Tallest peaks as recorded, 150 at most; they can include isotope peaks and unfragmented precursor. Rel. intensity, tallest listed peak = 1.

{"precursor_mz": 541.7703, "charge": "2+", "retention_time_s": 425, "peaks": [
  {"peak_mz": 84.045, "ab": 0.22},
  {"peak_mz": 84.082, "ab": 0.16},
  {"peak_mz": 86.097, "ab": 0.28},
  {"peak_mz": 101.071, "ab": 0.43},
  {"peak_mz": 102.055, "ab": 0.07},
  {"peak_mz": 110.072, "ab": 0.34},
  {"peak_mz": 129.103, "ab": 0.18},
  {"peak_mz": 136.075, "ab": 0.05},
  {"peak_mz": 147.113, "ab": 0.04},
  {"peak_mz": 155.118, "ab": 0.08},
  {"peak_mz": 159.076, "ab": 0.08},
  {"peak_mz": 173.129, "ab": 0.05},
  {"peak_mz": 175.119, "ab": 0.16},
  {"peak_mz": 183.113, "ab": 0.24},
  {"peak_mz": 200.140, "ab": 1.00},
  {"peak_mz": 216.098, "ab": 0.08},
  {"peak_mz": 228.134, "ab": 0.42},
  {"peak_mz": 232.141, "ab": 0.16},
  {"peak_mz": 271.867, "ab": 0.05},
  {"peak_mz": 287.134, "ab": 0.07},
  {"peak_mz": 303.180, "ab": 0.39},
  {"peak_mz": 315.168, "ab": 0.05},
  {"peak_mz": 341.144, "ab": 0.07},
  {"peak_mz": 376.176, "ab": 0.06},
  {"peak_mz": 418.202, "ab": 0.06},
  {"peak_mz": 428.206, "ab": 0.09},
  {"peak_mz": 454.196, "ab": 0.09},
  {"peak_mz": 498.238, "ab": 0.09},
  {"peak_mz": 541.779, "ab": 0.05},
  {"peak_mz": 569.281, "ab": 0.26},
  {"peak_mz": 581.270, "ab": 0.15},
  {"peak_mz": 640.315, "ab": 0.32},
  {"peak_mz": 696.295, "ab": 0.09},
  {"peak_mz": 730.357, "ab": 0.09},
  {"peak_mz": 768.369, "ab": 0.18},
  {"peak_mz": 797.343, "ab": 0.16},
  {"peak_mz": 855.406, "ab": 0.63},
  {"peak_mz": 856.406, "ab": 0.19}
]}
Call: NLSQAAHEGR, probability 0.99
Formula: C43H71N17O16
Monoisotopic mass: 1081.5265 Da
Share of listed intensity explained: 71%
Protein: ClpA/B family protein (MXAN_4178, Q1D4S0)
Fragment ions:
| m/z | ion |
|---|---|
| 84.045 | imm E-H2O |
| 86.097 | imm L/I |
| 101.071 | imm Q |
| 102.055 | imm E |
| 110.072 | imm H |
| 175.119 | y1 |
| 200.140 | a2 |
| 216.098 | internal-SQ |
| 228.134 | b2 |
| 232.141 | y2 |
| 287.134 | internal-SQA |
| 315.168 | b3 |
| 376.176 | y7-NH3++ |
| 428.206 | y8++ |
| 498.238 | y4 |
| 569.281 | y5 |
| 640.315 | y6 |
| 768.369 | y7 |
| 855.406 | y8 |
| 856.406 | y8 iso1 |

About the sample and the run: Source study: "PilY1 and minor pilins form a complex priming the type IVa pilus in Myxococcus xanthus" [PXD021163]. Taxonomy: Myxococcus xanthus DK 1622. Sample conditions: strain: DK1622 derivative. The protein sample was treated with trypsin for digestion. Acquired on Q Exactive.